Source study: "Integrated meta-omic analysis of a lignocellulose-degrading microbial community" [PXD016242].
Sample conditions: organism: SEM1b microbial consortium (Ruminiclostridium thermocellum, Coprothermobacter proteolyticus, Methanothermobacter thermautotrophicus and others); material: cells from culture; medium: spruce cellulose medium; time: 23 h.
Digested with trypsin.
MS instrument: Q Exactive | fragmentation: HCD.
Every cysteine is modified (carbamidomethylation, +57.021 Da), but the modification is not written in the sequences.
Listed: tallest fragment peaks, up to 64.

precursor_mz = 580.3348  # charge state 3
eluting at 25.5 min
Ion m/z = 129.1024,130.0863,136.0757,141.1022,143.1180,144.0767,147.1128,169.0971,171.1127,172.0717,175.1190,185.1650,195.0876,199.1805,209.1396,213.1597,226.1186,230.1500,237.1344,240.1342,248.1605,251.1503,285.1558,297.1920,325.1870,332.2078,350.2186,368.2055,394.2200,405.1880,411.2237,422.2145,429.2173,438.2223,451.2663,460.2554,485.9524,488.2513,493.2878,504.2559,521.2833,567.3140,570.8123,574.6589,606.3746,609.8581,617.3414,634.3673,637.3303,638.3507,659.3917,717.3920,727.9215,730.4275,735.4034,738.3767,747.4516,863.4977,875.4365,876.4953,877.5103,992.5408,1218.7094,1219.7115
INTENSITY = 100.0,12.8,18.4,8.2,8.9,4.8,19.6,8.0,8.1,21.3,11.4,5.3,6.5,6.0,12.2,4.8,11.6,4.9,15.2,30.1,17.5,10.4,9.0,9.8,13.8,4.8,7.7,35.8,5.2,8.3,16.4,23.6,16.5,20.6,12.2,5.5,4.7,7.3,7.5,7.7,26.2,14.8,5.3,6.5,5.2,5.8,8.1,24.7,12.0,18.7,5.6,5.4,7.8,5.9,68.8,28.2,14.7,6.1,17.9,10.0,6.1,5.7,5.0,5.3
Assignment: NGLHVLIEKPAGVYTK
Match probability: 99%
Mods: none | Calculated monoisotopic mass: 1737.9778 Da | Mass error: +2.8 ppm | Share of listed intensity explained: 79% | Species: Thermoclostridium stercorarium | Order taken from the database: N1-G2, G12-V13
Fragment matches: [(129.1024, "y1-H2O"), (130.0863, "y1-NH3"), (136.0757, "Imm-Y"), (141.1022, "int. PA-CO"), (143.1180, "int. GL-CO"), (144.0767, "a2"), (147.1128, "y1"), (169.0971, "int. PA"), (171.1127, "int. GL"), (172.0717, "b2"), (185.1650, "int. VL-CO"), (209.1396, "int. HV-CO"), (213.1597, "int. VL"), (226.1186, "int. PAG"), (230.1500, "y2-H2O"), (237.1344, "int. HV"), (248.1605, "y2"), (251.1503, "int. LH"), (285.1558, "b3"), (297.1920, "int. KPA"), (325.1870, "int. PAGV"), (350.2186, "int. LHV"), (368.2055, "y7++"), (394.2200, "a4"), (405.1880, "b4-NH3"), (411.2237, "y3"), (422.2145, "b4"), (488.2513, "int. PAGVY"), (493.2878, "a5"), (504.2559, "b5-NH3"), (521.2833, "b5"), (567.3140, "y5"), (574.6589, "p-NH3+++"), (606.3746, "a6"), (609.8581, "y11++"), (617.3414, "b6-NH3"), (634.3673, "b6"), (638.3507, "y6"), (659.3917, "y12++"), (717.3920, "y7-H2O"), (727.9215, "y13++"), (730.4275, "b7-NH3"), (735.4034, "y7"), (747.4516, "b7"), (863.4977, "y8"), (876.4953, "b8"), (992.5408, "y9"), (1218.7094, "y11"), (1219.7115, "y11 iso1")]